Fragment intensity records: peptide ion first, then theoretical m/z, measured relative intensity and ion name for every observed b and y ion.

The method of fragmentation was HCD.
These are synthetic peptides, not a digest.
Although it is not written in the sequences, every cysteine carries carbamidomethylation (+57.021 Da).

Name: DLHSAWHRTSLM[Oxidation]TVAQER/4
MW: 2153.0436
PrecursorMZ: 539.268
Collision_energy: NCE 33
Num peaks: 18
175.119 200 y1
229.118 63 b2
304.162 26 y2
366.177 107 b3
432.220 156 y3
453.209 22 b4
484.566 85 b12+++
503.257 999 y4
524.246 32 b5
596.286 183 b10++
602.326 150 y5
652.828 180 b11++
680.346 194 y17+++
703.373 188 y6
726.346 161 b12++
776.870 69 b13++
963.474 25 y16++
963.493 25 y8

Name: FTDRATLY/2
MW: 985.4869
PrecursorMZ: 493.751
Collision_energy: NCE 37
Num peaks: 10
182.081 457 y1
249.123 78 b2
295.165 77 y2
520.251 49 b4
591.289 37 b5
623.351 273 y5
692.336 224 b6
738.378 999 y6
805.420 94 b7
839.426 962 y7

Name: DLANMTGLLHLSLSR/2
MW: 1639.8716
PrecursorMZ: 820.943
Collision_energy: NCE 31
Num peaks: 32
175.119 126 y1
229.118 755 b2
262.151 133 y2
300.155 324 b3
375.235 107 y3
413.251 20 y7++
414.198 319 b4
462.267 472 y4
469.793 18 y8++
498.303 80 y9++
545.239 142 b5
548.827 147 y10++
575.351 398 y5
614.348 128 y11++
646.286 27 b6
671.369 215 y12++
703.308 43 b7
706.888 240 y13++
712.410 823 y6
763.430 49 y14++
816.392 57 b8
825.494 579 y7
929.476 24 b9
938.578 193 y8
995.600 856 y9
1066.535 73 b10
1096.647 999 y10
1179.619 40 b11
1227.688 357 y11
1266.651 22 b12
1341.731 287 y12
1412.768 111 y13

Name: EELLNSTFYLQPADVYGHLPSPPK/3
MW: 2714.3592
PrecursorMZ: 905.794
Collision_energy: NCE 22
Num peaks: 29
147.113 22 y1
244.166 61 y2
259.092 560 b2
341.218 245 y3
372.177 871 b3
485.261 296 b4
525.303 148 y5
599.304 129 b5
605.317 38 y11++
638.387 32 y6
686.336 135 b6
689.362 740 y13++
753.391 360 y14++
787.383 81 b7
809.933 372 y15++
891.465 803 y16++
934.452 42 b8
964.999 599 y17++
995.531 66 y9
1015.523 568 y18++
1059.039 713 y19++
1094.599 71 y10
1097.515 57 b9
1116.060 999 y20++
1172.602 380 y21++
1209.626 73 y11
1210.599 44 b10
1229.144 167 y22++
1377.716 302 y13

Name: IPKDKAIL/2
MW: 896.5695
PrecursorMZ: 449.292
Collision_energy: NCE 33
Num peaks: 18
132.102 135 y1
211.144 40 b2
245.186 51 y2
291.684 3 b5++
316.223 2 y3
327.203 395 b6++
339.239 11 b3
344.224 42 y6++
383.745 71 b7++
392.750 999 y7++
444.318 42 y4
454.266 12 b4
559.345 130 y5
582.361 23 b5
653.398 478 b6
687.440 225 y6
766.482 59 b7
784.493 264 y7

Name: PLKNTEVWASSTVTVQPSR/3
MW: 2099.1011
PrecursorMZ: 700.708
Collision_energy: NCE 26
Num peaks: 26
175.119 66 y1
211.144 67 b2
339.239 50 b3
344.193 40 y6++
359.204 300 y3
393.727 48 y7++
484.764 92 b8++
487.262 303 y4
487.767 30 y9++
520.282 268 b9++
563.798 90 b10++
586.331 314 y5
657.838 95 b12++
687.378 999 y6
707.372 62 b13++
757.896 53 b14++
782.441 229 b7
786.447 478 y7
871.460 39 b16++
887.495 234 y8
968.520 139 b8
974.527 199 y9
1039.557 107 b9
1061.559 270 y10
1126.589 57 b10
1132.596 85 y11

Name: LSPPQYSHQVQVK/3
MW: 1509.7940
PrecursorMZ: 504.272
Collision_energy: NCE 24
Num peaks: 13
147.113 23 y1
201.123 224 b2
246.181 9 y2
473.308 10 y4
494.764 5 y8++
558.793 12 y9++
601.367 19 y5
607.320 171 y10++
655.846 999 y11++
699.362 157 y12++
825.458 7 y7
988.521 9 y8
1116.580 7 y9

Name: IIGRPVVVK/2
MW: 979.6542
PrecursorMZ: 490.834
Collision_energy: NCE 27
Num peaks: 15
147.113 703 y1
227.175 121 b2
246.181 364 y2
318.713 27 b6++
345.250 56 y3
368.247 117 b7++
417.782 44 b8++
434.292 90 y8++
440.298 76 b4
541.371 38 y5
636.419 123 b6
735.488 999 b7
754.493 539 y7
834.556 978 b8
867.577 180 y8

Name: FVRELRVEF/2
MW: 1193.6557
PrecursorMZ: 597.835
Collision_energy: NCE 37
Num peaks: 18
166.086 68 y1
247.144 35 b2
295.129 7 y2
323.190 3 b5++
394.197 3 y3
401.240 145 b6++
403.245 41 b3
450.774 22 b7++
474.767 19 y7++
515.296 95 b8++
524.301 999 y8++
532.288 54 b4
550.298 26 y4
645.372 49 b5
663.382 93 y5
792.425 98 y6
801.473 4 b6
948.526 4 y7